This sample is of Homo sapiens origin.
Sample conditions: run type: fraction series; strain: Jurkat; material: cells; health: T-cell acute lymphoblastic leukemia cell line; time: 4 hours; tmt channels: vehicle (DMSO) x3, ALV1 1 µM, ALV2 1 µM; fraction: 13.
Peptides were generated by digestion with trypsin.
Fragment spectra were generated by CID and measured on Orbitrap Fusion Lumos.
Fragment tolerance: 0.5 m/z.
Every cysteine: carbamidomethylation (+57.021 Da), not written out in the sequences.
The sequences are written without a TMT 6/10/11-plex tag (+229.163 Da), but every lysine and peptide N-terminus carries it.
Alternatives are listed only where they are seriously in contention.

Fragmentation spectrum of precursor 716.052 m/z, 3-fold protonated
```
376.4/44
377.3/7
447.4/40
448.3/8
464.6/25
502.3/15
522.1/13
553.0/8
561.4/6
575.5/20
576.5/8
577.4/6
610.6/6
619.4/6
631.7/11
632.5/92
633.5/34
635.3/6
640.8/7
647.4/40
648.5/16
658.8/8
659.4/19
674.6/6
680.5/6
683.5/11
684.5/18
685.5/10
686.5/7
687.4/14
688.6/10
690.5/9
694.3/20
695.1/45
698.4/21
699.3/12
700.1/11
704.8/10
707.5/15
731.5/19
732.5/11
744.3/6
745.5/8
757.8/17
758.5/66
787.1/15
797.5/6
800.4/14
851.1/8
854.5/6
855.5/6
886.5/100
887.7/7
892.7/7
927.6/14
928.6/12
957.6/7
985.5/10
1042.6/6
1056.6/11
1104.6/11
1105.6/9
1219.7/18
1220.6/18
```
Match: GMGTAAPAAM[+15.9949]DPVVGQAK [99%]
Elemental formula: C86[13C]8H158N22[15N]2O28S2
Explained intensity: 55%
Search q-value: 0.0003
Neutral mass: 2145.134 Da
Stretches of unproven order: G1-A5, A6-A8
Peak identities:
```
376.4/44 y1
377.3/7 y1 13C
447.4/40 y2
448.3/8 y2 13C
464.6/25 y7(2+)
502.3/15 ?
522.1/13 y8(2+)
553.0/8 b10(2+)
561.4/6 ?
575.5/20 y3
576.5/8 ?
577.4/6 ?
610.6/6 b11(2+)
619.4/6 a5
631.7/11 ?
632.5/92 y4
633.5/34 y4 13C
635.3/6 ?
640.8/7 ?
647.4/40 b5
648.5/16 b5 13C
658.8/8 b12(2+)
659.4/19 ?
674.6/6 ?
680.5/6 ?
683.5/11 ?
684.5/18 ?
685.5/10 ?
686.5/7 ?
687.4/14 ?
688.6/10 ?
690.5/9 a6
694.3/20 ?
695.1/45 ?
698.4/21 ?
699.3/12 ?
700.1/11 ?
704.8/10 ?
707.5/15 ?
731.5/19 y5
732.5/11 y5 13C
744.3/6 ?
745.5/8 ?
757.8/17 b14(2+)
758.5/66 ?
787.1/15 ?
797.5/6 b7-H2O
800.4/14 ?
851.1/8 ?
854.5/6 ?
855.5/6 ?
886.5/100 b8
887.7/7 b8 13C
892.7/7 ?
927.6/14 y7
928.6/12 ?
957.6/7 b9
985.5/10 ?
1042.6/6 y8
1056.6/11 ?
1104.6/11 b10
1105.6/9 ?
1219.7/18 b11
1220.6/18 ?
```